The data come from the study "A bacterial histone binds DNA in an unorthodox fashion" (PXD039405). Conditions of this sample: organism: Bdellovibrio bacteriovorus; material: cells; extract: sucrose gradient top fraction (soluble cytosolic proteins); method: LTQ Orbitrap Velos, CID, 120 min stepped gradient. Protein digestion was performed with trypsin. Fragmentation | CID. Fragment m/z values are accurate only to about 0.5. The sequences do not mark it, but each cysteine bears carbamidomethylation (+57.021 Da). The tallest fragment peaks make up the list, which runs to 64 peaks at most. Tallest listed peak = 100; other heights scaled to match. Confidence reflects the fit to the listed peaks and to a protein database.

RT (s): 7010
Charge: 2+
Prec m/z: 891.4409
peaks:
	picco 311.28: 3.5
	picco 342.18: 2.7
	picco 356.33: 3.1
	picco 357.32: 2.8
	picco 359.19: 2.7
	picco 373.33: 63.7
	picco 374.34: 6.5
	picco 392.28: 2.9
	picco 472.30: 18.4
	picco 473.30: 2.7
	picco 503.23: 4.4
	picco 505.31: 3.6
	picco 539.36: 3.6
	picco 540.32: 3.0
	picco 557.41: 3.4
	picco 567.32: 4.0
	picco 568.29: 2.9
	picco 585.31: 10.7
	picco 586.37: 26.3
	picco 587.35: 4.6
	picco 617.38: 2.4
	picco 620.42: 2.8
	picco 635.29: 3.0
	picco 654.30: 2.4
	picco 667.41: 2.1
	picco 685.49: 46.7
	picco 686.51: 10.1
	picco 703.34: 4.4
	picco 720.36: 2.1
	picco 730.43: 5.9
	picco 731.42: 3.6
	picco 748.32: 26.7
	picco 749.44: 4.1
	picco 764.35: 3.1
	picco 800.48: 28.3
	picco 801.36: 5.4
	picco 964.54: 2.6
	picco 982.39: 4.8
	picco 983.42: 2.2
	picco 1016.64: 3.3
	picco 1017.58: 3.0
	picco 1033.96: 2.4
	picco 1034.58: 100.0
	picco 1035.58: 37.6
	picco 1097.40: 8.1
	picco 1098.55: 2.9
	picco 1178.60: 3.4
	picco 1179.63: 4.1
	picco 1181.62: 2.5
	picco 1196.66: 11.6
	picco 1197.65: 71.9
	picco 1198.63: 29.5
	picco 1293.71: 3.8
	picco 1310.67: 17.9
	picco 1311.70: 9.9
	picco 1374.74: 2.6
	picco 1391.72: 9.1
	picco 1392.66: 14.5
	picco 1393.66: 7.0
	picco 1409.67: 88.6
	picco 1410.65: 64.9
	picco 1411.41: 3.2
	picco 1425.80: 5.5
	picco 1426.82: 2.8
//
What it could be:
1. LDQDLYFSDVNVPTR | very high, 99%
Modified residues: none; Elemental formula: C79H120N20O27; Error: +2.3 ppm; Matched intensity: 90%; Bonds covered: 7 of 14; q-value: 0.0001; Source protein: PA14 domain-containing protein (Bd3184, Q6MIH4); Measured neutral mass: 1780.867 Da
Fragment matches:
y(3): 373.33
y(5): 586.37
y(6): 685.49
y(7): 800.48
y(9): 1034.58
y(10): 1197.65
y(12): 1425.80
b(5): 585.31
b(6): 748.32
b(8): 982.39
b(9): 1097.40
b(10): 1196.66
b(12): 1409.67
y(3)-NH3: 356.33
y(6)-H2O: 667.41
y(9)-H2O: 1016.64
b(5)-H2O: 567.32
b(6)-H2O: 730.43
b(8)-H2O: 964.54
b(10)-H2O: 1178.60
b(12)-H2O: 1391.72
b(12)-NH3: 1392.66
a(5): 557.41
a(6): 720.36
b(4) or y(4): 472.30
b(11) or y(11): 1310.67
y(3) isotope: 374.34
y(5) isotope: 587.35
y(6) isotope: 686.51
b(6) isotope: 749.44
y(7) isotope: 801.36
b(8) isotope: 983.42
y(9) isotope: 1035.58
b(9) isotope: 1098.55
y(10) isotope: 1198.63
b(12)-NH3 isotope: 1393.66
b(12) isotope: 1410.65
y(12) isotope: 1426.82